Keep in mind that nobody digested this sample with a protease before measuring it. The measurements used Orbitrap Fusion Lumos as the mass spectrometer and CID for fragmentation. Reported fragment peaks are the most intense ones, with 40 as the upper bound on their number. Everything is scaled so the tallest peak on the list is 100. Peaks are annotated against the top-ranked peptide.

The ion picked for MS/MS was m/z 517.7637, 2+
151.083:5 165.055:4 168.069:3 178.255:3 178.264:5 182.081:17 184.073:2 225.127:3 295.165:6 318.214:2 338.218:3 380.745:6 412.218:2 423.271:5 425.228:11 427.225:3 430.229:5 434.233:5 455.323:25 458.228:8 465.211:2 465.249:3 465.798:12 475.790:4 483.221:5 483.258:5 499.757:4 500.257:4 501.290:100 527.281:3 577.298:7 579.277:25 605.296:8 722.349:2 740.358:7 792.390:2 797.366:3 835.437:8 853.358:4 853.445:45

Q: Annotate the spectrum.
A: {"y1 +Y": 182.081, "y2 +L": 295.165, "y3 +Y": 458.228, "y4 +F": 605.296, "b5": 430.229, "b6 +F": 577.298, "b7 +Y": 740.358, "b8 +L": 853.445, "b5-H2O": 412.218, "b7-H2O": 722.349, "b8-H2O": 835.437}

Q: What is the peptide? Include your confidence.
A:
1) TALGSFYLY (very strong, 99%)

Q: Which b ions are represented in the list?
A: b5, b6, b7 and b8.